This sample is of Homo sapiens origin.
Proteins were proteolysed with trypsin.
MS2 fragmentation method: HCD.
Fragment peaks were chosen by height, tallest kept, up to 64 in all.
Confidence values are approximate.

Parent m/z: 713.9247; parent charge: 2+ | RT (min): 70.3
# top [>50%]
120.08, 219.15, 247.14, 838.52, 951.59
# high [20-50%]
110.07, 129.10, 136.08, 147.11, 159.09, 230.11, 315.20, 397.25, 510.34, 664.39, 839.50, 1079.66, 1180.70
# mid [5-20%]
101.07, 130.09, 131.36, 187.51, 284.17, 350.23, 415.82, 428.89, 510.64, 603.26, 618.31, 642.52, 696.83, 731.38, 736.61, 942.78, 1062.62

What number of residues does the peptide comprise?
Its length is 12 residues.

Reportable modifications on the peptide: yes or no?
No.

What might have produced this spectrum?
VFTQLSQLILHK
Probability correct: 0.99
Next best: n/a

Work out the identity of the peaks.
101.07 Q immonium
110.07 H immonium
120.08 F immonium
129.10 y(1)-H2O
130.09 y(1)-NH3
147.11 y(1)
219.15 a(2)
230.11 int. TQ
247.14 b(2)
284.17 y(2)
397.25 y(3)
510.34 y(4)
664.39 y(11)^2
838.52 y(7)
951.59 y(8)
1062.62 y(9)-NH3
1079.66 y(9)
1180.70 y(10)

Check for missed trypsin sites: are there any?
Missed cleavages: none.